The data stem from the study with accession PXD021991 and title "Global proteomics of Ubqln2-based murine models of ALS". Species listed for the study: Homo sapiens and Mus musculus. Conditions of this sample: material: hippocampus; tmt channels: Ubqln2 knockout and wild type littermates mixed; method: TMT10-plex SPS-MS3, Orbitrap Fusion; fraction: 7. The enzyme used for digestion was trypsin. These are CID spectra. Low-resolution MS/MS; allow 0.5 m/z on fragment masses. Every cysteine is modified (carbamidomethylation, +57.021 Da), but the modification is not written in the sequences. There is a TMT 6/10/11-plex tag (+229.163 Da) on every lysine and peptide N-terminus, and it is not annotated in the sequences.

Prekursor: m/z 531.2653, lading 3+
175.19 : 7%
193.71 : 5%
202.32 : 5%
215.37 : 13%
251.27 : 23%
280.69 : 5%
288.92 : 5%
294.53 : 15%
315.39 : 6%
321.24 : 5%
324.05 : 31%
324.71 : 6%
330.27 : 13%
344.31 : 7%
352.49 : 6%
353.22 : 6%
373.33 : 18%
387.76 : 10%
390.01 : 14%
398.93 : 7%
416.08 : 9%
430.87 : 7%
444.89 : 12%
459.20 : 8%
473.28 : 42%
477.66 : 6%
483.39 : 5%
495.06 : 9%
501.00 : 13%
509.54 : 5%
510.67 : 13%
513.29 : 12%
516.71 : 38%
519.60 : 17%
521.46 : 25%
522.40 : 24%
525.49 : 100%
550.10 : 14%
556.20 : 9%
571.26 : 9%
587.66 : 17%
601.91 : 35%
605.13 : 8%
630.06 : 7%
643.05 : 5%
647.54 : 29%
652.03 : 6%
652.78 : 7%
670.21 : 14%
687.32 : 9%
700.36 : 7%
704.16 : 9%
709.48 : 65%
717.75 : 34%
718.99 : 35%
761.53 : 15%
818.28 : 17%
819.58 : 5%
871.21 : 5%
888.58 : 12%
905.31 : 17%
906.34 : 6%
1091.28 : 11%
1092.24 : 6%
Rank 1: RDSVSGGGPCTNR (0.99)
PTMs: only the fixed ones
Precursor mass error: +0.3 ppm
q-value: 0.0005
Precursor neutral mass: 1590.774 Da
Residues the ladder does not order: none
Peak labels:
ion	m/z
parent-18^3	525.49
b12^2	709.48
a2 or b8^2	473.28
b10^2	601.91
y5^2	324.05
b2^2	251.27
y8	818.28
y9	905.31
b3^2	294.53
y3	390.01
b4-17	670.21
y4	550.10
b7	888.58
b7^2	444.89
y11	1091.28
b5^2	387.76
y6	704.16
b6^2	416.08
b4	687.32
b3-17	571.26
y1	175.19
b12-18^2	700.36
y6^2	352.49
y9 isotope	906.34
y11 isotope	1092.24
b1^2	193.71
y2	288.92